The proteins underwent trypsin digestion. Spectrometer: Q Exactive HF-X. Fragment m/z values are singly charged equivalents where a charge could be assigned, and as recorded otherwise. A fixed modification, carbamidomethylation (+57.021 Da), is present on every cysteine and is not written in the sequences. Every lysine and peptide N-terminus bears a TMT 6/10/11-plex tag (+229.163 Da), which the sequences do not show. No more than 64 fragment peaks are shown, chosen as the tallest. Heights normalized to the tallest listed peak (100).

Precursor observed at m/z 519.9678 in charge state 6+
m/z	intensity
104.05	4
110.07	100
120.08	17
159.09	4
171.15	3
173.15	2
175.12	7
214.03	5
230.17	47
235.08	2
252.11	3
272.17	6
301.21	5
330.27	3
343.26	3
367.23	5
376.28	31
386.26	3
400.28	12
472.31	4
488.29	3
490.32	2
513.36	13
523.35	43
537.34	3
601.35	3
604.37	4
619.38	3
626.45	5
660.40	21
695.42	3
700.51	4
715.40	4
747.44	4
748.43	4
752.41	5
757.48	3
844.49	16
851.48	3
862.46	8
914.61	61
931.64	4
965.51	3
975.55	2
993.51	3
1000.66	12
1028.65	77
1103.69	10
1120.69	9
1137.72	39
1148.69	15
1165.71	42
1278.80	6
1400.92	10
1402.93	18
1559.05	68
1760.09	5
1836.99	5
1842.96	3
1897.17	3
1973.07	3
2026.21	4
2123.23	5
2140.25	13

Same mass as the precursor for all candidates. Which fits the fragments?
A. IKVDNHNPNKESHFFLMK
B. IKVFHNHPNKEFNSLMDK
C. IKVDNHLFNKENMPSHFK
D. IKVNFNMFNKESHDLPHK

IKVDNHLFNKENMPSHFK (C).

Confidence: 99%
Peak identities:
376.28  y1
523.35  y2
660.40  y3
747.44  y4
844.49  y5
1836.99  y11
975.55  y12(2+)
343.26  b1
700.51  b2
914.61  b4
1028.65  b5
1165.71  b6
1278.80  b7
1897.17  b10
2026.21  b11
2140.25  b12
1148.69  b6-NH3
2123.23  b12-NH3
1000.66  a5
1137.72  a6
252.11  NH internal
472.31  NK internal
601.35  NKE internal
619.38  FNK internal
715.40  NKEN internal
104.05  Imm-M
110.07  Imm-H
120.08  Imm-F
230.17  intact tag